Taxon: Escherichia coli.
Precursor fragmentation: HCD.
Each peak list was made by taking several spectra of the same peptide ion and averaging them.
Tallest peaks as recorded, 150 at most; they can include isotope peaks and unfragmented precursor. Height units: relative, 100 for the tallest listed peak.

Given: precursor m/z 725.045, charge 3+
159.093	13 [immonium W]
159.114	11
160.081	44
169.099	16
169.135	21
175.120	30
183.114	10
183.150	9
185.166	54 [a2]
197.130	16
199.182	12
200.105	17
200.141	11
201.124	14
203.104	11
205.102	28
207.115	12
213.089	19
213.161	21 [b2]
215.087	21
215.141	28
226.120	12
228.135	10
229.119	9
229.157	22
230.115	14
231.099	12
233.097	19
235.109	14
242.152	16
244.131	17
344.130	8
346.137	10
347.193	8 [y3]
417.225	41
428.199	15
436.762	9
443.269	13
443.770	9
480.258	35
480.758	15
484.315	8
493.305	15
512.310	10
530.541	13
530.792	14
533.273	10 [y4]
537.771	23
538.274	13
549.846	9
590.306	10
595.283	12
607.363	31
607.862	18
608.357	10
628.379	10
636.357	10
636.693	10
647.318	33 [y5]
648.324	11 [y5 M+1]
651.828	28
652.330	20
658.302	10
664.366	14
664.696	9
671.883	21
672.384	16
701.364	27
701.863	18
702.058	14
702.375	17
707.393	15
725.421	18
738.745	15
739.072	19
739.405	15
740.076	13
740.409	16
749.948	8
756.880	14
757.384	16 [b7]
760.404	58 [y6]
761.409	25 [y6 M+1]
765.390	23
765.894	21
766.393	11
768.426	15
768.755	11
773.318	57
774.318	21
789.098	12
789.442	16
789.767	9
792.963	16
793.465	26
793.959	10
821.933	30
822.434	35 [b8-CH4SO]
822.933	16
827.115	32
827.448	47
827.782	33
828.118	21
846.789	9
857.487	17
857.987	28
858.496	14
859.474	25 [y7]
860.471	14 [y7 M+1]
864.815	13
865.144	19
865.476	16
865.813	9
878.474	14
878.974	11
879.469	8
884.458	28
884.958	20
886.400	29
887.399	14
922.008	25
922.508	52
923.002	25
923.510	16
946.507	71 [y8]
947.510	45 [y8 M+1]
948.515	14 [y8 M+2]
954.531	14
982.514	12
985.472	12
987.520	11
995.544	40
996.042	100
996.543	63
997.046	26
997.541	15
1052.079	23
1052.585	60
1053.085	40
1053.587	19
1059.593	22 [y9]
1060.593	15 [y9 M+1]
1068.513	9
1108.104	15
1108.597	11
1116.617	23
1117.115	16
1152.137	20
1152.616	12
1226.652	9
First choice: LVPAM(ox)QTEDIISVINWAEK (prob. 98%)
Modified residues: oxidation on M5
Molecular formula: C97H157N23O31S
Matched intensity: 16%